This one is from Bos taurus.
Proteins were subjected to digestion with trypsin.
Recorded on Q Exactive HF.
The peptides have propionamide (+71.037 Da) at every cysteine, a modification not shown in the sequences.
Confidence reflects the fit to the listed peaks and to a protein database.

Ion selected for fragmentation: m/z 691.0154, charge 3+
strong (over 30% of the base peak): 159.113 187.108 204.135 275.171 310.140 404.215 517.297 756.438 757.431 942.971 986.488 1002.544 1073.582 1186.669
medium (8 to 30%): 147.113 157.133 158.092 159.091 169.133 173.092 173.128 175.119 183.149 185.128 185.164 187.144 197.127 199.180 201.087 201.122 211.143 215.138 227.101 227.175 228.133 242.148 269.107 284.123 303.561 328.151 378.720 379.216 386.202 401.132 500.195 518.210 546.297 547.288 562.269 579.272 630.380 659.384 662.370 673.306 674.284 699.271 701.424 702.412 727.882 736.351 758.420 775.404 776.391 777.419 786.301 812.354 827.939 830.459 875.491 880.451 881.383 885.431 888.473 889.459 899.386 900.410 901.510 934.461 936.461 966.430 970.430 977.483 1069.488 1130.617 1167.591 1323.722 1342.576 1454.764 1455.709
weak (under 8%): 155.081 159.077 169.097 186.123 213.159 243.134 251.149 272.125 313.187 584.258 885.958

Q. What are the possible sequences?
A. VSDDTVMHLATAEALLEAGK
Confidence: 99%
Lower-ranked matches: none

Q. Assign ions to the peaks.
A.
m/z 147.113: y1+
m/z 155.081: int(AT-H2O)
m/z 159.113: a2+
m/z 169.097: b2-H2O+
m/z 173.092: int(AT)
m/z 173.128: int(TV-CO)
m/z 186.123: y2-H2O+
m/z 187.108: b2+
m/z 199.180: int(LL-CO)
m/z 201.087: int(AE)
m/z 201.122: int(TV)
m/z 204.135: y2+
m/z 215.138: int(LE-CO)
m/z 227.175: int(LL)
m/z 243.134: int(LE)
m/z 251.149: int(HL)
m/z 269.107: int(MH)
m/z 272.125: int(AEA)
m/z 275.171: y3+
m/z 284.123: b3-H2O+
m/z 386.202: y4-H2O+
m/z 404.215: y4+
m/z 500.195: b5-H2O+
m/z 517.297: y5+
m/z 518.210: b5+
m/z 630.380: y6+
m/z 662.370: y13++
m/z 701.424: y7+
m/z 727.882: y14++
m/z 777.419: y15++
m/z 827.939: y16++
m/z 830.459: y8+
m/z 934.461: b18++
m/z 942.971: y18++
m/z 977.483: y19-H2O++
m/z 986.488: y19++
m/z 1002.544: y10+
m/z 1069.488: b10+
m/z 1073.582: y11+
m/z 1186.669: y12+
m/z 1323.722: y13+
m/z 1454.764: y14+
Further peaks fit a co-eluting peptide: IAQFLSDIPETVPLSAVNR, 3+, precursor 690.71. Ions: y1+ 175.119, b2+ 185.128, b3+ 313.187, y5+ 546.297, y6+ 659.384, y7+ 756.438